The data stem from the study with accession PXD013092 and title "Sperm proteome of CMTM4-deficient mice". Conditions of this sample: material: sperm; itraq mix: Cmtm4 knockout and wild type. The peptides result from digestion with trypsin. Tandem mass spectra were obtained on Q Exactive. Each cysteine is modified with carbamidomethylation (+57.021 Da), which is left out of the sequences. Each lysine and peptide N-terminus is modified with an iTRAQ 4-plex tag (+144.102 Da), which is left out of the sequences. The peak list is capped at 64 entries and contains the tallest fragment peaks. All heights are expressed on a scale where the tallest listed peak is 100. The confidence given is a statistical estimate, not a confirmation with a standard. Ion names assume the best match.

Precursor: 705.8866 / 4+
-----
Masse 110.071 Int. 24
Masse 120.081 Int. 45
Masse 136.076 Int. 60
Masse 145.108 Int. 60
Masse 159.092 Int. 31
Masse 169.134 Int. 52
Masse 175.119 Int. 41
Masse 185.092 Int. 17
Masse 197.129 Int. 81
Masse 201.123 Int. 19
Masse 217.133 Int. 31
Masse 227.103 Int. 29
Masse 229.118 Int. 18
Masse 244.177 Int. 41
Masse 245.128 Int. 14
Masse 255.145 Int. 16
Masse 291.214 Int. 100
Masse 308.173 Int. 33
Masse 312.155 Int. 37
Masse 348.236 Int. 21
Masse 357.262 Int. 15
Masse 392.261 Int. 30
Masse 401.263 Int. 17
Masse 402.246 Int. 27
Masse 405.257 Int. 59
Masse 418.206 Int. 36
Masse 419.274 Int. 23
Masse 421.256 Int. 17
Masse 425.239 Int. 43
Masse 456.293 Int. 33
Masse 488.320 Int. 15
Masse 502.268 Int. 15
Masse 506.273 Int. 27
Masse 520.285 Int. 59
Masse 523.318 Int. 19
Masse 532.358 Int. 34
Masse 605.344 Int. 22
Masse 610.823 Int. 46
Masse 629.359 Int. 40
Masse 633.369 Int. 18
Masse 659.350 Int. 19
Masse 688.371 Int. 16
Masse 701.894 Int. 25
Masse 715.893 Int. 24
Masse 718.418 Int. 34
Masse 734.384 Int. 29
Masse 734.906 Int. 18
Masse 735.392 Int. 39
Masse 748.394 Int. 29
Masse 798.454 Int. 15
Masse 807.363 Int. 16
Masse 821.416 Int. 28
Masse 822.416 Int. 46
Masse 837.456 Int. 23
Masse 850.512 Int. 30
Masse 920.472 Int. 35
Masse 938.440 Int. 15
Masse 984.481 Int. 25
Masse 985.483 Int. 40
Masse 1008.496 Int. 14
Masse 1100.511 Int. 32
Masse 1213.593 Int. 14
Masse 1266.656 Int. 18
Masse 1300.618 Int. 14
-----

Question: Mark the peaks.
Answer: 291.214 = y1; 348.236 = y2; 405.257 = y3; 520.285 = y4; 633.369 = y5; 748.394 = y6; 308.173 = b1; 421.256 = b2; 605.344 = b4; 523.318 = b7++; 629.359 = b9++; 734.906 = b11++; 136.076 = Imm-Y; 145.108 = whole tag

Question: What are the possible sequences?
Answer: YLPSPAKPDPNLYNTLDLN[Deamidated]GGK
Certainty: 0.99
Other candidates: -